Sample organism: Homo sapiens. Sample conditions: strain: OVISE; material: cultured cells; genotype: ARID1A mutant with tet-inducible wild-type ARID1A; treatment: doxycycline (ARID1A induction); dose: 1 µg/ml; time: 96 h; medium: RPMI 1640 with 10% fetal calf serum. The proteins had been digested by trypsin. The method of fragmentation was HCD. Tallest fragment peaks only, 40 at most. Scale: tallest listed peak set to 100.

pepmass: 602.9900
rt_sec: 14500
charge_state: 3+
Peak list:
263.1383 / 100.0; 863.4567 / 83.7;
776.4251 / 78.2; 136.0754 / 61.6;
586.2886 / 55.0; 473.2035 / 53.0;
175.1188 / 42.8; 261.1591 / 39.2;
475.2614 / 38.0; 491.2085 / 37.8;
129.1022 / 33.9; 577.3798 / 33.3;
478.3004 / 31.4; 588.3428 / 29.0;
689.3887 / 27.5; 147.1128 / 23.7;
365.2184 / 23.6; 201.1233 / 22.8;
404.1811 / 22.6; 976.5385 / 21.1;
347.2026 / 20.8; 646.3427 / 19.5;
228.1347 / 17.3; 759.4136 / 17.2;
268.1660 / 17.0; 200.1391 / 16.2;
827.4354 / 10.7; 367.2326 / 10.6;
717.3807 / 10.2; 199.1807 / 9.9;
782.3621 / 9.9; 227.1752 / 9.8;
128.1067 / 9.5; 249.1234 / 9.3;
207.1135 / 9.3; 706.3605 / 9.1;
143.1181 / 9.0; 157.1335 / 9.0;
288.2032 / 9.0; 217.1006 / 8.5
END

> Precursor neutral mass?
Taking the proton mass 1.00728 off the m/z and then multiplying by 3 gives 1805.948 Da.

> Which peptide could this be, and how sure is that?
1. (ac)-VFDSLLNLSSTLQATR, probability 99%

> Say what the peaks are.
y_1 = 175.1188; y_3 = 347.2026; y_4 = 475.2614; y_5 = 588.3428; y_6 = 689.3887; y_7 = 776.4251; y_8 = 863.4567; y_9 = 976.5385; b_3 = 404.1811; b_4 = 491.2085; b_6 = 717.3807; b_4-H2O = 473.2035; b_5-H2O = 586.2886; a_2 = 261.1591; internal LL-CO = 199.1807; internal LN-CO = 200.1391; internal SL = 201.1233; internal LL = 227.1752; internal LN = 228.1347

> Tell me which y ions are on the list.
y1, y3, y4, y5, y6, y7, y8 and y9.

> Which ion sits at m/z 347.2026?
For m/z 347.2026, the assignment is y_3: the last 3 residues (ATR), charge 1+.

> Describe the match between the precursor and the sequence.
The theoretical m/z is 602.9914, which gives an error of -2.3 ppm.

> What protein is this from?
Claudin-1 (CLDN1, O95832), residues 66 to 81.